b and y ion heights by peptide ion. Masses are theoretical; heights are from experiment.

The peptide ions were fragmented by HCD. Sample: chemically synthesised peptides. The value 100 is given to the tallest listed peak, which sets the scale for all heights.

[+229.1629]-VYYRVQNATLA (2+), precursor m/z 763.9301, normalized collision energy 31
203.139 19 y2
329.239 43 b1
492.302 10 b2
519.800 10 b6++
576.822 19 b7++
612.340 25 b8++
655.365 12 b3
662.864 100 b9++
719.406 68 b10++
1035.558 6 y9
1198.621 23 y10
1324.721 7 b9

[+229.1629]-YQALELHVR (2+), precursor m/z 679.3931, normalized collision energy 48
175.119 89 y1
274.187 20 y2
393.234 48 b1
411.246 13 y3
521.292 74 b2
524.330 29 y4
592.329 100 b3
653.373 4 y5
705.413 62 b4
834.456 80 b5
947.540 15 b6
965.553 4 y8

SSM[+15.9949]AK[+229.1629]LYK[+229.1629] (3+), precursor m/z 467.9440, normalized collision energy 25
175.071 8 b2
322.107 9 b3
375.704 53 b5++
376.276 57 y1
393.144 6 b4
432.247 19 b6++
505.344 45 y4++
513.778 4 b7++
539.339 100 y2
540.863 62 y5++
614.380 22 y6++
652.423 68 y3
657.896 1 y7++
750.402 3 b5
863.486 2 b6

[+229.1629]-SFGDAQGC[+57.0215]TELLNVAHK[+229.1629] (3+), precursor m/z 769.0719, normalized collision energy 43
257.171 20 y2++
292.690 10 y3++
317.202 13 b1
376.276 80 y1
399.245 3 y5++
464.271 12 b2
512.329 4 y7++
513.335 68 y2
521.292 11 b3
584.372 51 y3
636.319 100 b4
683.440 14 y4
707.356 46 b5
797.483 17 y5
835.415 46 b6
892.436 29 b7
910.567 9 y6
1023.651 4 y7
1052.467 11 b8
1153.515 6 b9
1282.557 20 b10
1395.641 5 b11

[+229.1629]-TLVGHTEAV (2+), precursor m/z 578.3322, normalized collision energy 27
189.123 3 y2
318.166 2 y3
369.229 14 b5++
419.214 4 y4
419.753 27 b6++
444.302 2 b2
484.274 78 b7++
519.793 100 b8++
543.370 5 b3
556.273 1 y5
600.392 7 b4
613.294 2 y6
737.451 9 b5
838.498 2 b6

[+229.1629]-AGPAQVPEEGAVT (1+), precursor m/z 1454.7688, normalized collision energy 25
301.207 2 b1
358.229 3 b2
526.319 5 b4
654.377 27 b5
702.330 13 y7
753.446 100 b6
801.399 1 y8
979.541 7 b8
1097.547 2 y11
1108.584 16 b9
1154.569 7 y12
1165.605 4 b10
1236.642 12 b11
1335.711 28 b12

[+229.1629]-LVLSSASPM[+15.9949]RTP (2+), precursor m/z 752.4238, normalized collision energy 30
116.071 7 y1
217.118 8 y2
343.254 100 b1
373.219 6 y3
442.323 84 b2
555.407 49 b3
617.308 12 y5
642.439 21 b4
644.368 51 b10++
694.892 62 b11++
729.471 13 b5
775.377 7 y7
800.508 18 b6
862.409 8 y8
887.540 39 b7
949.441 17 y9
1062.525 17 y10
1131.628 2 b9
1161.593 17 y11

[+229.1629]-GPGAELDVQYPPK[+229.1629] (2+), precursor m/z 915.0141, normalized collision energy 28
287.192 5 b1
376.276 33 y1
473.328 9 y2
512.303 5 b4
570.381 100 y3
641.346 11 b5
733.445 16 y4
754.430 6 b6
771.922 6 y12++
861.503 8 y5
869.457 33 b7
960.572 16 y6
968.525 11 b8
1075.599 4 y7
1096.584 22 b9
1188.683 4 y8
1259.647 41 b10

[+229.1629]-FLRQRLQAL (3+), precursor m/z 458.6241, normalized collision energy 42
132.102 100 y1
203.139 29 y2
323.716 33 b3++
377.239 82 b1
387.745 16 b4++
444.282 8 y4
490.323 35 b2
499.317 18 y8++
522.337 82 b6++
600.383 39 y5
728.441 22 y6
774.482 12 b4